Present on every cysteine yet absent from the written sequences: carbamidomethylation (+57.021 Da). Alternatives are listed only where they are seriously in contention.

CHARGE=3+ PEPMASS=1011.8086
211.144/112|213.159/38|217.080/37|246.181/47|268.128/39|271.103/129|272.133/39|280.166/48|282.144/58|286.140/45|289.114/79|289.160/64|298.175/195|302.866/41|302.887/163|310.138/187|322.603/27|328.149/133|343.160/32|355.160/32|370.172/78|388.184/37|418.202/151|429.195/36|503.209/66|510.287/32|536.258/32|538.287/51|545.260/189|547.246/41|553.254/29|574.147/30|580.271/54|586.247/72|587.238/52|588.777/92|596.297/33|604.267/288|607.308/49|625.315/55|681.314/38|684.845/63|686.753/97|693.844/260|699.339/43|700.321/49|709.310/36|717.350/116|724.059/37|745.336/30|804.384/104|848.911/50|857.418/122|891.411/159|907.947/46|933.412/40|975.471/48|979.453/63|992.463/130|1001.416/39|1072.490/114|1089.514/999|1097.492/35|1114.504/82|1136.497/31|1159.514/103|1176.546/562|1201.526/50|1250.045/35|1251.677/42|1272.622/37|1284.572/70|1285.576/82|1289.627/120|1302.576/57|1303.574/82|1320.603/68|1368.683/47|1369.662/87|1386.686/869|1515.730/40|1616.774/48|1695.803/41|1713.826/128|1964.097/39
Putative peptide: SNSVDTGPSSSLSTPTEPLSPTSSLGEERN
P(correct): 99%
Modifications: none; Molecular formula: C123H201N35O54; Cleavages seen: 18 of 29; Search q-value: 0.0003; Neutral mass: 3032.404 Da; Order not fixed by the main ion series: S1-S3, T6-S13, L25-G26, R29-N30
Ions assigned: 1089.51 y10; 1386.69 y13; 1176.55 y11; 693.84 y13 2+; 298.18 internal PLS; 545.26 y10 2+; 310.14 internal PTE-H2O; 891.41 y8; 418.20 y3; 328.15 internal PTE; 992.46 y9; 271.10 b3-H2O; 1713.83 y16; 857.42 y16 2+; 1289.63 y12; 717.35 y6; 1072.49 y10-NH3; 211.14 internal PL; 804.38 y7; 1159.51 y11-NH3; 588.78 y11 2+; 1369.66 y13-NH3; 1114.50 b12-H2O; 1303.57 b14-NH3; 289.11 b3; 370.17 b4-H2O; 586.25 b6-H2O; 1320.60 b14; 503.21 b5; 289.16 y2; 684.85 y13-H2O 2+; 1302.58 b14-H2O; 625.32 internal PTEPLS; 580.27 y11-NH3 2+; 587.24 b6-NH3; 538.29 internal PTEPL; 848.91 y16-NH3 2+; 1201.53 b13-H2O; 700.32 y6-NH3; 1616.77 y15; 280.17 internal PLS-H2O; 1368.68 y13-H2O; 907.95 y17 2+; 286.14 internal STP; 699.34 y6-H2O; 547.25 y4; 1695.80 y16-H2O; 1515.73 y14; 272.13 y2-NH3; 1001.42 b11-H2O; 268.13 internal STP-H2O; 217.08 internal DT; 388.18 b4; 429.20 internal TPTE; 343.16 internal TGPS; 536.26 y10-H2O 2+

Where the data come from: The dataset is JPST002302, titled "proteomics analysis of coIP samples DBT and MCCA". The biological material was derived from Mus musculus. Sample details: genotype: wild type; treatment: anti-MCCA antibody pull-down. Digestion protease: trypsin. Instrument: Q Exactive, HCD.